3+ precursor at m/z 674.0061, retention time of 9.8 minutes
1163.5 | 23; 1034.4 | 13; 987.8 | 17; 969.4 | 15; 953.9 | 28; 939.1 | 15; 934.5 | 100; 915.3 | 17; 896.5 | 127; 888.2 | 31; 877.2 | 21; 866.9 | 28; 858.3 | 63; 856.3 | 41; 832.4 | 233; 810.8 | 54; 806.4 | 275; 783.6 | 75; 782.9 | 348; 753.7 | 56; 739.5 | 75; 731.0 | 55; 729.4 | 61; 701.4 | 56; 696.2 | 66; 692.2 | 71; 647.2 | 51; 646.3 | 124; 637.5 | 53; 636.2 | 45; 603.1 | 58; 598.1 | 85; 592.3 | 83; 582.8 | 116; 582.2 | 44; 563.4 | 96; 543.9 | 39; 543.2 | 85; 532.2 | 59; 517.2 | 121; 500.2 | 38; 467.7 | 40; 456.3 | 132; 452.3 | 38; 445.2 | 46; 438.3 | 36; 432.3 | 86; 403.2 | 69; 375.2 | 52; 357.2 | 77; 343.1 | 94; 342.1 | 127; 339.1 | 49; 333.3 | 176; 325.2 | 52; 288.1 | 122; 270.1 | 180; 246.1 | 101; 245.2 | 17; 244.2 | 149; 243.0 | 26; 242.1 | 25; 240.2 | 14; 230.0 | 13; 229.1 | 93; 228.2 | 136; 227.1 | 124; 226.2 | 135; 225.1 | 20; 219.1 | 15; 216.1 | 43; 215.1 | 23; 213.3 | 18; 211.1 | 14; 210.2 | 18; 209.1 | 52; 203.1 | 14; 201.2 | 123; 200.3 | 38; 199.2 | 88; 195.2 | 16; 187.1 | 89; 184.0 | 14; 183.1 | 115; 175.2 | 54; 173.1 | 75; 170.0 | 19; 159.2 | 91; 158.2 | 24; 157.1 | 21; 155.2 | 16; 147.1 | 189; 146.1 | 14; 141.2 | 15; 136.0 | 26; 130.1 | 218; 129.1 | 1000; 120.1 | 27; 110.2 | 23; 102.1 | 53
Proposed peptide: LDKVSWEEVKNEMVGEK
Confidence in the match: 99%
PTMs: none
Chemical formula: C88H142N22O30S
Mass error: -0.9 ppm
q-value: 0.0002
What each peak is: 147.1 -> y_1 +K | 333.3 -> y_3 +GE | 432.3 -> y_4 +V | 563.4 -> y_5 +M | 806.4 -> y_7 +NE | 934.5 -> y_8 +K | 517.2 -> y_9^2 +V | 646.3 -> y_11^2 +EE | 739.5 -> y_12^2 +W | 782.9 -> y_13^2 +S | 832.4 -> y_14^2 +V | 896.5 -> y_15^2 +K | 598.1 -> y_15^3 | 953.9 -> y_16^2 +D | 357.2 -> b_3 +LDK | 456.3 -> b_4 +V | 543.2 -> b_5 +S | 543.9 -> b_9^2 | 129.1 -> y_1-18 | 438.3 -> b_4-18 | 201.2 -> a_2 | 701.4 -> a_6 | 159.2 -> imm(W)

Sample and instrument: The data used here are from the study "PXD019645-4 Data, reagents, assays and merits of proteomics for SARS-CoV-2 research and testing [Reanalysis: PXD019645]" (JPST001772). The peptides result from digestion with trypsin. Data were collected on Orbitrap Fusion Lumos. Fragment masses are of low resolution, good to about 0.5 m/z.